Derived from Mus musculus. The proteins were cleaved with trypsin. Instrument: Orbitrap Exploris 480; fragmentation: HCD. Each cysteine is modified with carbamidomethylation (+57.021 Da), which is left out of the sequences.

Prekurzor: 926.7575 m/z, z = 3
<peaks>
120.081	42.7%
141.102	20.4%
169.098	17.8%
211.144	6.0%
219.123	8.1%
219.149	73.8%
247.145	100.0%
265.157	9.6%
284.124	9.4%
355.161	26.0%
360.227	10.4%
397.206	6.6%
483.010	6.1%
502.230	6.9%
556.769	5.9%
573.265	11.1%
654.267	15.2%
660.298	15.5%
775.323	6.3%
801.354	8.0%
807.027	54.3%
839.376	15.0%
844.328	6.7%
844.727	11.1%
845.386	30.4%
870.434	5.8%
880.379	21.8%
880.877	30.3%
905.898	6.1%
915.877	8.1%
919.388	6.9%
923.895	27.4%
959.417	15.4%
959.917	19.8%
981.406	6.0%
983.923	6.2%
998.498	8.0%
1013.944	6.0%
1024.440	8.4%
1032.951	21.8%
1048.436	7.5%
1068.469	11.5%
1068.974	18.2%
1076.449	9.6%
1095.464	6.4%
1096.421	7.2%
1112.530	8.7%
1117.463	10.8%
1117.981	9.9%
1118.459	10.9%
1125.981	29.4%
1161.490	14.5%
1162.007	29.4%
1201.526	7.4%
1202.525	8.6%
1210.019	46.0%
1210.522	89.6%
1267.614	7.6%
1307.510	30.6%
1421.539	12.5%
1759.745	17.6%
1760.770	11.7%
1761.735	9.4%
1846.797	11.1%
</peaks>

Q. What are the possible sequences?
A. FVLPAN(deam)AFASPLQNPDNHCFCTEK
Confidence: 98%

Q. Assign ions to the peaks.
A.
120.081 imm. F
141.102 int. PA-CO
169.098 int. PA
211.144 int. LP
219.149 a2
247.145 b2
284.124 int. PAN(deam)
355.161 int. PAN(deam)A
360.227 b3
397.206 int. LPAN(deam)
502.230 int. PAN(deam)AF
573.265 int. PAN(deam)AFA
654.267 y10^2
775.323 y12^2
844.328 y6
880.379 y14^2
880.877 y14^2 M+1
923.895 y15^2
959.417 y16^2
959.917 y16^2 M+1
981.406 y7
1024.440 y17-NH3^2
1032.951 y17^2
1068.469 y18^2
1068.974 y18^2 M+1
1112.530 b20-H2O^2
1117.463 y19-NH3^2
1125.981 y19^2
1161.490 y20^2
1201.526 b21^2
1210.019 y21^2
1210.522 y21^2 M+1
1307.510 y10
1421.539 y11
1759.745 y14
1846.797 y15

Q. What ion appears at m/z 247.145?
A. Identity of m/z 247.145: b2 - the first 2 residues (FV), charge 1+.

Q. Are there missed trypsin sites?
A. No missed sites.

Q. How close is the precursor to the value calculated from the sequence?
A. The calculated m/z comes out at 926.7599, for an error of -2.6 ppm.